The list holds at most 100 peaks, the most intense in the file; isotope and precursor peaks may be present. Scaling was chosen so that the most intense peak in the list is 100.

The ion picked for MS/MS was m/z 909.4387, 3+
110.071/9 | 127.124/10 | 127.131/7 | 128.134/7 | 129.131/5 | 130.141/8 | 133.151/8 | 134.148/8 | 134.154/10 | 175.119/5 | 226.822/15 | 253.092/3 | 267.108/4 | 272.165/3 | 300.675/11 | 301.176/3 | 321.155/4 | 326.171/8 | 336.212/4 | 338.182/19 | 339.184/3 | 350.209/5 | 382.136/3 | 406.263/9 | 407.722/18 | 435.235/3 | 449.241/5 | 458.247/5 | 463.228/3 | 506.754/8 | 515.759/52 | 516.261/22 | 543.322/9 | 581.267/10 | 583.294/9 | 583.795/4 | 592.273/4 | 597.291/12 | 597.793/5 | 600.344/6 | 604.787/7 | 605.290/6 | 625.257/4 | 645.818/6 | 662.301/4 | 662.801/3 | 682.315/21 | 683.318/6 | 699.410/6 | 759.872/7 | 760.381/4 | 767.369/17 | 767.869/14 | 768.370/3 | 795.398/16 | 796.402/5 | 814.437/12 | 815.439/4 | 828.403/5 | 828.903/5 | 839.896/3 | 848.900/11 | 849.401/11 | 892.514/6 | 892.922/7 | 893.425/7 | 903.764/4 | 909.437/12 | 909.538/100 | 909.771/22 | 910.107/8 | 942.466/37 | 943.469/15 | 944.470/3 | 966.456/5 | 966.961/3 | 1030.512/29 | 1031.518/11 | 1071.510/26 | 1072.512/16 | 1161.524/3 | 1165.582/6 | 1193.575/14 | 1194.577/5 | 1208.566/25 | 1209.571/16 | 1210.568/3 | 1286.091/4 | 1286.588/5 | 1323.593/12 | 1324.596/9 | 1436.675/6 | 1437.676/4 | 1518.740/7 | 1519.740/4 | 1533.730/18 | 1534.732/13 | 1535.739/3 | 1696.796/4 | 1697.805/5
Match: [TMTpro]-THGVDTDYPLDHEFITGGEYR
Confidence: almost certain, 99%
Modified residues: a TMTpro tag on the N-terminus | Elemental formula: C115[13C]7H177N29[15N]2O40 | Share of listed intensity explained: 84% | Backbone bonds with an ion: 18 of 20 | Order taken from the database: G17-E19
Peak annotations:
| m/z | ion |
|---|---|
| 110.071 | immonium H |
| 127.124 | tag reporter |
| 127.131 | tag reporter |
| 128.134 | tag reporter |
| 129.131 | tag reporter |
| 130.141 | tag reporter |
| 133.151 | tag reporter |
| 134.148 | tag reporter |
| 134.154 | tag reporter |
| 175.119 | y1 |
| 253.092 | DH internal |
| 267.108 | HE internal |
| 272.165 | b2²⁺ |
| 300.675 | b3²⁺ |
| 301.176 | b3²⁺ 13C |
| 321.155 | y2-NH3 |
| 326.171 | PLD internal |
| 338.182 | y2 |
| 339.184 | y2 13C |
| 350.209 | b4²⁺ |
| 382.136 | DHE internal |
| 406.263 | b1 |
| 407.722 | b5²⁺ |
| 449.241 | b6-H2O²⁺ |
| 458.247 | b6²⁺ |
| 463.228 | y8-NH3²⁺ |
| 506.754 | b7-H2O²⁺ |
| 515.759 | b7²⁺ |
| 516.261 | b7²⁺ 13C |
| 543.322 | b2 |
| 581.267 | y5 |
| 592.273 | PLDHE internal |
| 597.291 | b8²⁺ |
| 597.793 | b8²⁺ 13C |
| 600.344 | b3 |
| 604.787 | y10²⁺ |
| 605.290 | y10²⁺ 13C |
| 645.818 | b9²⁺ |
| 662.301 | y11²⁺ |
| 662.801 | y11²⁺ 13C |
| 682.315 | y6 |
| 683.318 | y6 13C |
| 699.410 | b4 |
| 759.872 | b11²⁺ |
| 767.369 | y13²⁺ |
| 767.869 | y13²⁺ 13C |
| 768.370 | y13²⁺ 13C2 |
| 795.398 | y7 |
| 796.402 | y7 13C |
| 814.437 | b5 |
| 815.439 | b5 13C |
| 828.403 | b12²⁺ |
| 828.903 | b12²⁺ 13C |
| 839.896 | y14-H2O²⁺ |
| 848.900 | y14²⁺ |
| 849.401 | y14²⁺ 13C |
| 892.922 | b13²⁺ |
| 893.425 | b13²⁺ 13C |
| 903.764 | prec-NH3³⁺ |
| 909.437 | prec³⁺ |
| 909.771 | prec³⁺ 13C |
| 910.107 | prec³⁺ 13C2 |
| 942.466 | y8 |
| 943.469 | y8 13C |
| 944.470 | y8 13C2 |
| 966.456 | b14²⁺ |
| 966.961 | b14²⁺ 13C |
| 1030.512 | b7 |
| 1031.518 | b7 13C |
| 1071.510 | y9 |
| 1072.512 | y9 13C |
| 1165.582 | a8 |
| 1193.575 | b8 |
| 1194.577 | b8 13C |
| 1208.566 | y10 |
| 1209.571 | y10 13C |
| 1210.568 | y10 13C2 |
| 1323.593 | y11 |
| 1324.596 | y11 13C |
| 1436.675 | y12 |
| 1437.676 | y12 13C |
| 1518.740 | b11 |
| 1519.740 | b11 13C |
| 1533.730 | y13 |
| 1534.732 | y13 13C |
| 1535.739 | y13 13C2 |
| 1696.796 | y14 |
| 1697.805 | y14 13C |

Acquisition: The proteins were cleaved with trypsin. The instrument used was Orbitrap Fusion Lumos.